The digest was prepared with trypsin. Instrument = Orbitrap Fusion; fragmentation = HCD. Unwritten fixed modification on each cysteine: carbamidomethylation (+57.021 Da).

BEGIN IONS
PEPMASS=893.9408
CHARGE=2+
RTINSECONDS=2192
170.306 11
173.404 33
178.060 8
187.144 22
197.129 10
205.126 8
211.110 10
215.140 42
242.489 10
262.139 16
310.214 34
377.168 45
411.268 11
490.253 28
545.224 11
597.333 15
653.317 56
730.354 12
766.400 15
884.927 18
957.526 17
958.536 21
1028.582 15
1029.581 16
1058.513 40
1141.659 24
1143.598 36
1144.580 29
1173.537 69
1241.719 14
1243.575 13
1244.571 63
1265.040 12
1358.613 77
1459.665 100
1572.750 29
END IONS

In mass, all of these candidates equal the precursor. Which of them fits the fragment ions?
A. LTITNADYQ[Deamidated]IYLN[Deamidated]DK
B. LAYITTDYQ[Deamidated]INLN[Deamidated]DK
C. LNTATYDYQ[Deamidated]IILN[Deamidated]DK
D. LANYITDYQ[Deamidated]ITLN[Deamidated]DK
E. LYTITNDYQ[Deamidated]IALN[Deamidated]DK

Candidate A: LTITNADYQ[Deamidated]IYLN[Deamidated]DK. Matched b and y ions stand at 12 for A, 3 for B, 3 for C, 3 for D and 3 for E.

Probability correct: 0.95
Matched peaks:
| m/z | ion |
|---|---|
| 187.14 | a2+ |
| 197.13 | b2-H2O+ |
| 215.14 | b2+ |
| 262.14 | y2+ |
| 310.21 | b3-H2O+ |
| 377.17 | y3+ |
| 490.25 | y4+ |
| 597.33 | b6-NH3+ |
| 653.32 | y5+ |
| 766.40 | y6+ |
| 1058.51 | y8+ |
| 1173.54 | y9+ |
| 1244.57 | y10+ |
| 1358.61 | y11+ |
| 1459.67 | y12+ |
| 1572.75 | y13+ |